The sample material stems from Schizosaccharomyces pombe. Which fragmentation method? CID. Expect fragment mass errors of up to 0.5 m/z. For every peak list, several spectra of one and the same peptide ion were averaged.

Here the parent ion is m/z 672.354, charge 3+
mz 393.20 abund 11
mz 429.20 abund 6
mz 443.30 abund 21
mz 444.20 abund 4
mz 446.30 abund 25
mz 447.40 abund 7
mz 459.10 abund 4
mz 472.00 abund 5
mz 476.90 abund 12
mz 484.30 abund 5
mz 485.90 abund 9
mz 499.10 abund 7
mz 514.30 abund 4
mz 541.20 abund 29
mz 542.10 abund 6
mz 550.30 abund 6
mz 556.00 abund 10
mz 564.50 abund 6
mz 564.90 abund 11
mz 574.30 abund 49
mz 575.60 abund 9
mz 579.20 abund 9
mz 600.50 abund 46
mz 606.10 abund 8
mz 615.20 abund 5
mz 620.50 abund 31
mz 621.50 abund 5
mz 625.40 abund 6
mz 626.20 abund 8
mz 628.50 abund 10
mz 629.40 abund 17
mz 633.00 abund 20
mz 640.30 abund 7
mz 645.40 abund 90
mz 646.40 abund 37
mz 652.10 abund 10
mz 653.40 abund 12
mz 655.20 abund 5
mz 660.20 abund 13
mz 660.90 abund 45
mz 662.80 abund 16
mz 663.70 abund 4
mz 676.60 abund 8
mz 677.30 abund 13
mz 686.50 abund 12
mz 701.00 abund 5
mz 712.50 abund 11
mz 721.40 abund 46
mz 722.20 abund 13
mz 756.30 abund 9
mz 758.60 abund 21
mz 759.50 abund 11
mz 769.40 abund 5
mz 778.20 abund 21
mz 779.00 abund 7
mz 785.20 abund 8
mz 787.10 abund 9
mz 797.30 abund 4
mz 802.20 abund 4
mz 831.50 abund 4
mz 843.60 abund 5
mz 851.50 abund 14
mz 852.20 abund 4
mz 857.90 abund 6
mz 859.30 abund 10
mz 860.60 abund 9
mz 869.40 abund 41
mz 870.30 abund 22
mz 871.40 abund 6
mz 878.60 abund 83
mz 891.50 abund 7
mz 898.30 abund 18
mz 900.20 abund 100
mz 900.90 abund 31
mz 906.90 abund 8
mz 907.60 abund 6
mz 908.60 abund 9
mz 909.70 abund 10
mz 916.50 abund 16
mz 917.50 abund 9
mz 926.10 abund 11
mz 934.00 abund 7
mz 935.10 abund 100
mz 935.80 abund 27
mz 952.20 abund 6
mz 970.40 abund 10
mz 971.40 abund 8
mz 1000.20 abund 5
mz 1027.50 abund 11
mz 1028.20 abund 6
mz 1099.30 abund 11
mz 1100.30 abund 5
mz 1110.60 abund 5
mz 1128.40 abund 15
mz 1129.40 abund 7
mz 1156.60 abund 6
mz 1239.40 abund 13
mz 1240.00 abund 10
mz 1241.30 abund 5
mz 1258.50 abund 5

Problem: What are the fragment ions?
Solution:
446.30  y3 +WLK
574.30  y4 +Q
645.40  y5 +A
758.60  y6 +L
916.50  y8 +GT
787.10  y14(2+)
860.60  y15(2+) +F
443.30  b4
756.30  b7 +PES
869.40  b8 +I
970.40  b9 +T
485.90  b9(2+)
550.30  b10(2+) +E
1156.60  b11 +G
579.20  b11(2+)
629.40  b12(2+) +T
721.40  b14(2+) +LA
878.60  b16(2+) +QW
935.10  b17(2+) +L
476.90  b9-18(2+)
620.50  b12-18(2+)
712.50  b14-18(2+)
926.10  b17-18(2+)
851.50  b8-18 or y15-18(2+)
444.20  b4+i
447.40  y3+i
646.40  y5+i
759.50  y6+i
870.30  b8+i
917.50  y8+i

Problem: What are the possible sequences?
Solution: TPPFPESITEGTLAQWLK (confidence 0.99)

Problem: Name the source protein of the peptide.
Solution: Probable dihydrolipoyllysine-residue succinyltransferase component of 2-oxoglutarate dehydrogenase complex, mitochondrial (kgd2, O94681), residues 47 to 64.

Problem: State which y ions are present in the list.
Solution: y3, y4, y5, y6, y8, y14 and y15.

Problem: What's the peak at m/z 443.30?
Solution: m/z 443.30, ion b4, the first 4 residues (TPPF), charge 1+.